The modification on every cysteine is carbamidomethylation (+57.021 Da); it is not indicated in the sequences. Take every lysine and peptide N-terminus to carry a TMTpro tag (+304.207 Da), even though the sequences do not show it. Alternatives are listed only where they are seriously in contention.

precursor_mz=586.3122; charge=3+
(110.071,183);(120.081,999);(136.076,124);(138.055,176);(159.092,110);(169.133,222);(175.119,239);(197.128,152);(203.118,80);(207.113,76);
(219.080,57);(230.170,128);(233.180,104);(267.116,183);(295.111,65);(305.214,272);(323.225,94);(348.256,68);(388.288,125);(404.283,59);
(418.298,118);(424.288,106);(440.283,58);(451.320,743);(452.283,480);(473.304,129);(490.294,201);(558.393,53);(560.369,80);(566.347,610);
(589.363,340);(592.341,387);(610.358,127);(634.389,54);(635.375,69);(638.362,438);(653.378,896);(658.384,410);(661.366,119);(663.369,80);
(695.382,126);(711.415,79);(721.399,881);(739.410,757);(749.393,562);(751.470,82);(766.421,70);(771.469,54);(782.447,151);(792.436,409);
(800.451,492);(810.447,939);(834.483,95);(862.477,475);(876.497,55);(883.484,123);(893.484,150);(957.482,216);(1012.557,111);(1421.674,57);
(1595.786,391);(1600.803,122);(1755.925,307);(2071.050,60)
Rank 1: FWTAM(+15.99)FSDK
Confidence: confident, 99%
Chemical formula: C70[13C]14H123N13[15N]4O21S
Calculated monoisotopic mass: 1755.9151 Da
Share of listed intensity explained: 58%
Bond coverage: 8 of 8
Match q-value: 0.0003
Order taken from the database: none
Fragment ions:
y1 451.320
y2 566.347
y3 653.378
y4 800.451
b1 452.283
b2 638.362
b3 739.410
b4 810.447
b5 957.482
y5-CH4SO 883.484
b3-H2O 721.399
b4-H2O 792.436
b5-CH4SO 893.484
a1 424.288
a3 711.415
a4 782.447
int. AM(+15.99) 219.080
int. M(+15.99)F-CO 267.116
int. M(+15.99)F 295.111
imm. F 120.081
imm. W 159.092
whole tag 305.214

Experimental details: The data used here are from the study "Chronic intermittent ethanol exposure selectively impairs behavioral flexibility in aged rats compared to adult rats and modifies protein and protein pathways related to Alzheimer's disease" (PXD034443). Species sampled: Rattus norvegicus. The sample: material: hippocampus; time: aged (70 weeks old at start); tmt mix: ethanol gavage and water gavage rats; fraction: 18. Protease for the digest: trypsin. Acquired on Q Exactive HF.